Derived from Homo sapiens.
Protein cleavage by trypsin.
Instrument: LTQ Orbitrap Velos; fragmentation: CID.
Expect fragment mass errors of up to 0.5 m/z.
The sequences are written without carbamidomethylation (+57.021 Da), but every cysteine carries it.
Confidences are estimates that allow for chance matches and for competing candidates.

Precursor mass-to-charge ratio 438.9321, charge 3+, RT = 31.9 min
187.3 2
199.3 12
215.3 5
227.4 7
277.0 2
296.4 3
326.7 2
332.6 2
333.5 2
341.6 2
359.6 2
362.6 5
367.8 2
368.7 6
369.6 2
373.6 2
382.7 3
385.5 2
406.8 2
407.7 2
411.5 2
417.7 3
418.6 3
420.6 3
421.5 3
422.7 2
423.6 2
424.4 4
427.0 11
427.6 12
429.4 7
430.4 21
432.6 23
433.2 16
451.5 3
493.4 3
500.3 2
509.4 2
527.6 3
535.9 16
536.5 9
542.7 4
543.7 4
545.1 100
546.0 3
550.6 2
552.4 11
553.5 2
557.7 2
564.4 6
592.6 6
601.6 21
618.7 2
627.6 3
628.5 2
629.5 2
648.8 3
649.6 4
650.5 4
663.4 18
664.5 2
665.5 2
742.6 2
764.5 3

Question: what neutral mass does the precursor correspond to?
Computed: 1313.774 Da. Method: (m/z − 1.00728) × 3.

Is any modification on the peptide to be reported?
Yes, the peptide bears a heavy SILAC label on K13.

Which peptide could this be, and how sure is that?
  LIAHAGSLTNLAK[Label:13C(6)] | 95%

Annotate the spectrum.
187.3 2 ?
199.3 12 a2
215.3 5 ?
227.4 7 b2
277.0 2 ?
296.4 3 ?
326.7 2 ?
332.6 2 ?
333.5 2 ?
341.6 2 ?
359.6 2 ?
362.6 5 ?
367.8 2 ?
368.7 6 ?
369.6 2 ?
373.6 2 ?
382.7 3 ?
385.5 2 ?
406.8 2 ?
407.7 2 ?
411.5 2 ?
417.7 3 ?
418.6 3 ?
420.6 3 ?
421.5 3 ?
422.7 2 ?
423.6 2 ?
424.4 4 ?
427.0 11 ?
427.6 12 ?
429.4 7 ?
430.4 21 ?
432.6 23 ?
433.2 16 ?
451.5 3 y4
493.4 3 ?
500.3 2 ?
509.4 2 ?
527.6 3 ?
535.9 16 y11-H2O^2+
536.5 9 ?
542.7 4 ?
543.7 4 ?
545.1 100 y11^2+
546.0 3 ?
550.6 2 ?
552.4 11 y5
553.5 2 y5 isotope
557.7 2 ?
564.4 6 ?
592.6 6 ?
601.6 21 y12^2+
618.7 2 ?
627.6 3 ?
628.5 2 ?
629.5 2 ?
648.8 3 ?
649.6 4 ?
650.5 4 b7
663.4 18 ?
664.5 2 ?
665.5 2 y6
742.6 2 ?
764.5 3 ?